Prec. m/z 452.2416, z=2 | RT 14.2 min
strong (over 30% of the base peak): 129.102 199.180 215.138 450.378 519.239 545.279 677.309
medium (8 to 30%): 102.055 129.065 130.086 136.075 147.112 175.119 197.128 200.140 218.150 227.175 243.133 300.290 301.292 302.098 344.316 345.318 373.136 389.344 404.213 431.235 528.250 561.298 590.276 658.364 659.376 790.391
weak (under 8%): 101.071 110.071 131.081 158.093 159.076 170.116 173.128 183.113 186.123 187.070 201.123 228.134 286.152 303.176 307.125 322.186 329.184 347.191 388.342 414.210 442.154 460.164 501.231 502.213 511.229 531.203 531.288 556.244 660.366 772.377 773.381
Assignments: 147.112 y(1) +K, 218.150 y(2) +A, 347.191 y(3) +E, 404.213 y(4) +G, 519.239 y(5) +N(+0.98), 590.276 y(6) +A, 677.309 y(7) +S, 790.391 y(8) +L, 227.175 b(2) +IL, 129.102 y(1)-H2O, 130.086 y(1)-NH3, 200.140 y(2)-H2O, 201.123 y(2)-NH3, 329.184 y(3)-H2O, 501.231 y(5)-H2O, 502.213 y(5)-NH3, 772.377 y(8)-H2O, 199.180 a(2), 302.098 int(N(+0.98)GE), 373.136 int(AN(+0.98)GE), 102.055 imm. E
Potential peptides:
  ILSAN(+0.98)GEAK: 99%
Mods: deamidation on N5
Chemical formula: C38H66N10O15
Monoisotopic mass: 902.4709 Da
Error: -2.5 ppm
Cleavages seen: 8 of 8
Protein match: Plasma membrane calcium-transporting ATPase 1 (ATP2B1, P20020)
Location: 614-622
Taxon: Homo sapiens
Observed mass: 902.469 Da

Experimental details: organism=Homo sapiens. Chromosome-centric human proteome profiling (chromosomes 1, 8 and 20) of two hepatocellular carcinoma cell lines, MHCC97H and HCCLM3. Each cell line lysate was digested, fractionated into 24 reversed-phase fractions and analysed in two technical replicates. Experimental condition: run type: fraction series; strain: MHCC97H; material: cells; health: hepatocellular carcinoma; method: Q Exactive, data-dependent LC-MS/MS. Precursors were fragmented using HCD.